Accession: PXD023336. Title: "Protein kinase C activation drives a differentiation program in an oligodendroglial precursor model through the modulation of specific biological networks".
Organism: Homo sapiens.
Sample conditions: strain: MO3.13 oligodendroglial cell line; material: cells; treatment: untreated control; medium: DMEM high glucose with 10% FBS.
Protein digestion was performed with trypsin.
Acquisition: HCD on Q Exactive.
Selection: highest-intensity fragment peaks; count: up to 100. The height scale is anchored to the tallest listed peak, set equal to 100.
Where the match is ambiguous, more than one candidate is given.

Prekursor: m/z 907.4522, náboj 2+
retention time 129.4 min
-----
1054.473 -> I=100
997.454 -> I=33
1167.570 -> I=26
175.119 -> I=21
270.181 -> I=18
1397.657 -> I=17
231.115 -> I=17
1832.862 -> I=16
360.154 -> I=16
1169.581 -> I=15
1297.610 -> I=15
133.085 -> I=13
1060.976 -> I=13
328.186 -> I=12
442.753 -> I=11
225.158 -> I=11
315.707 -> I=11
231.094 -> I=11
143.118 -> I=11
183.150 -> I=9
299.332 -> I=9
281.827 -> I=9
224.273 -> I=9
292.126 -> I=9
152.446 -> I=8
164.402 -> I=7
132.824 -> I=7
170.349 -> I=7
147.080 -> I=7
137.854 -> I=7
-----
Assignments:
* 175.12 = y1
* 997.45 = y8
* 1054.47 = y9
* 1167.57 = y10
* 1397.66 = y12
* 270.18 = b3
Sequences that fit:
1. VGLFTEIGPMSC(cam)FISR - 0.90
Mods: carbamidomethylation on C12 | Theoretical neutral mass: 1812.8903 Da | Mass error: -0.2 ppm | Explained intensity: 45% | Backbone bonds with an ion: 6 of 15 | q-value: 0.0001 | Source protein: DNA-directed RNA polymerase II subunit RPB7 (POLR2G, P62487) | Protein positions: 95-110 | Protein's organism: Homo sapiens | Order not fixed by the main ion series: V1-L3, T5-E6, P9-S15